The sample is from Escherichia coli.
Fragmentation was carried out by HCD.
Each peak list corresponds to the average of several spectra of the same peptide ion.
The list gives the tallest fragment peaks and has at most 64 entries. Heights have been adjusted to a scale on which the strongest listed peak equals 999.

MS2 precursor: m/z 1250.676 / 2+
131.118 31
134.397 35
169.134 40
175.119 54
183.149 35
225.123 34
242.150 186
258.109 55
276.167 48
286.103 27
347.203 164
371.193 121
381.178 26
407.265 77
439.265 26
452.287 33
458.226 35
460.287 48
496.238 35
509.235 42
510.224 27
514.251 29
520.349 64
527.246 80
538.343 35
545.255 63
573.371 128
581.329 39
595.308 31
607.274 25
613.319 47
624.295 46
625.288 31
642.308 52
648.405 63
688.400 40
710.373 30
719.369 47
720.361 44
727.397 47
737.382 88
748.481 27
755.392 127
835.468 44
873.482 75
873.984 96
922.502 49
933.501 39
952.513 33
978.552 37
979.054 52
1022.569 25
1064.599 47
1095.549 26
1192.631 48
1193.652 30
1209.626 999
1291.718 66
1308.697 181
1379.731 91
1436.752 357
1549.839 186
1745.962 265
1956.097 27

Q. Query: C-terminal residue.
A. That is arginine (R).

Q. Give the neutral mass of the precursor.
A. 2499.337 Da; that is (m/z − 1.00728) times 2.

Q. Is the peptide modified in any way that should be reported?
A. Yes, the following: oxidation to kynurenine on W15.

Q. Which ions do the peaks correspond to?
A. 175.119 y1 +R, 276.167 y2 +T, 347.203 y3 +A, 460.287 y4 +I, 573.371 y5 +L, 688.400 y6 +D, 835.468 y7 +F, 922.502 y8 +S, 1209.626 y10 +PW[+3.9949], 1308.697 y11 +V, 1379.731 y12 +A, 1436.752 y13 +G, 1549.839 y14 +L, 1745.962 y16 +PV, 873.482 y16^2+, 1956.097 y18 +PL, 978.552 y18^2+, 242.150 b2 +LQ, 371.193 b3 +E, 458.226 b4 +S, 545.255 b5 +S, 642.308 b6 +P, 755.392 b7 +L, 1064.599 b10 +PVL, 1291.718 b13 +GAV, 1095.549 y9-NH3, 710.373 y13-NH3^2+, 225.123 b2-NH3, 527.246 b5-H2O, 624.295 b6-H2O, 625.288 b6-NH3, 737.382 b7-H2O, 933.501 b9-H2O, 727.397 a7, 258.109 int. QE, 407.265 int. PLPV, 520.349 int. PLPVL, 873.984 y16^2+ iso1, 979.054 y18^2+ iso1

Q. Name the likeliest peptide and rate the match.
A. LQESSPLPVLGAVPW[+3.9949]SFDLIATR
Reliability: 99%